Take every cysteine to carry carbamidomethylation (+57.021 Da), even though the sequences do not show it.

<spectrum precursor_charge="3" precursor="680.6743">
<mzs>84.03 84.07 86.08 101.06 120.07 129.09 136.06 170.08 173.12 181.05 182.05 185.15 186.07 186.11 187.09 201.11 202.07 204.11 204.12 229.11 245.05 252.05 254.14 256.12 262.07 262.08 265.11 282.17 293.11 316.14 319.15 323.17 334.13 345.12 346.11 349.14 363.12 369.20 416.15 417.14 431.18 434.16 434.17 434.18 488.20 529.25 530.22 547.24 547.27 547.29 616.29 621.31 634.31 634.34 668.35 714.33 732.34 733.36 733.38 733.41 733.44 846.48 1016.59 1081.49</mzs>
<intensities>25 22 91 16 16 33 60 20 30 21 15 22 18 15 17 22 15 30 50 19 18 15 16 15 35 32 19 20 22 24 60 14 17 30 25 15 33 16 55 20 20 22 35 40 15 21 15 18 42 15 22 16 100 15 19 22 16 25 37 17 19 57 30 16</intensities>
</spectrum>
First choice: NM(+15.99)TAIGQYEGIIVSLDDGK (confidence 0.90)
Calculated monoisotopic mass: 2038.9881 Da
Precursor mass error: +6.3 ppm
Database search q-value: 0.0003
Measured neutral mass: 2039.001 Da
Order not fixed by the main ion series: N1-M2, T3-A4, G6-Q7, Y8-I12, D16-K19
Assigned peaks:
434.18  y4
547.27  y5
634.31  y6
733.36  y7
262.08  b2
434.17  b4
547.24  b5
732.34  b7
616.29  y6-H2O
345.12  b3-H2O
346.11  b3-NH3
416.15  b4-H2O
417.14  b4-NH3
529.25  b5-H2O
530.22  b5-NH3
714.33  b7-H2O

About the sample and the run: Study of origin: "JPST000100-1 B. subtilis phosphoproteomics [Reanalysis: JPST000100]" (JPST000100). The sample is from Bacillus subtilis. Sample conditions: extract: phosphopeptide enrichment. Proteins were digested with trypsin. The mass spectrometer was TripleTOF 5600.